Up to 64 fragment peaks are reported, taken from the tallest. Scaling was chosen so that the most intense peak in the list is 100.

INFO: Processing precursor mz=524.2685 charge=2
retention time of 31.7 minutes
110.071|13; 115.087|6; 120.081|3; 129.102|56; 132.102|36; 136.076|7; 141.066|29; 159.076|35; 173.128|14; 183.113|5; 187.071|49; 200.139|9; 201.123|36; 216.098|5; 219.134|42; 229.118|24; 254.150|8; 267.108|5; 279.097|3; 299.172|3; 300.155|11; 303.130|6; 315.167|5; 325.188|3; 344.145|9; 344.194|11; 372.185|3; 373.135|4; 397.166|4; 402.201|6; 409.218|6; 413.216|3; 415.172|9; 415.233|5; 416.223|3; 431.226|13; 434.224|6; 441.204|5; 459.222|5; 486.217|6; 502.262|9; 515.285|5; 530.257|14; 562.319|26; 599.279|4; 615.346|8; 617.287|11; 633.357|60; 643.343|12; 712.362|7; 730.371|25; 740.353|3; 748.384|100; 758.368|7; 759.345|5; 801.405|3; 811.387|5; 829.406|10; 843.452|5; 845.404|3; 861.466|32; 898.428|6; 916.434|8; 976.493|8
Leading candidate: ADLDAKSGASL
How sure: confident
Competing matches: nothing close
PTMs: none
Error: -1.9 ppm
Matched intensity: 68%
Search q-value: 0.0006
Protein: ATP-citrate synthase (ACLY, P53396)
Protein positions: 254-264
Organism: Homo sapiens
Precursor neutral mass: 1046.522 Da
Order not fixed by the main ion series: S7-G8
Annotation: 132.102 y(1)+ | 159.076 a(2)+ | 187.071 b(2)+ | 200.139 internal AK | 201.123 y(2)-H2O+ | 216.098 internal SGA | 219.134 y(2)+ | 229.118 internal DL | 300.155 b(3)+ | 303.130 internal SGAS | 315.167 internal DAK | 344.145 internal DLD | 344.194 internal AKSG | 402.201 internal DAKS | 434.224 y(5)+ | 486.217 b(5)+ | 562.319 y(6)+ | 615.346 y(7)-H2O+ | 633.357 y(7)+ | 730.371 y(8)-H2O+ | 740.353 b(8)-H2O+ | 748.384 y(8)+ | 758.368 b(8)+ | 801.405 a(9)+ | 811.387 b(9)-H2O+ | 829.406 b(9)+ | 843.452 y(9)-H2O+ | 861.466 y(9)+ | 898.428 b(10)-H2O+ | 916.434 b(10)+ | 976.493 y(10)+

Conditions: Organisms in this study: Escherichia coli and Homo sapiens. The study asks whether proteasome-derived peptides act as antimicrobial defense peptides and how proteasome composition changes during bacterial infection. A549 lung epithelial cells were infected with Salmonella enterica for 1 or 4 hours in triplicate and analysed by whole-cell shotgun proteomics, peptidomics of proteasome-derived peptides (MAPP) and proteasome pull-down proteomics. Sample conditions: strain: A549; material: cells. No protease was added before measurement. The peptide ions were fragmented by HCD; the mass spectrometer was Orbitrap Exploris 480.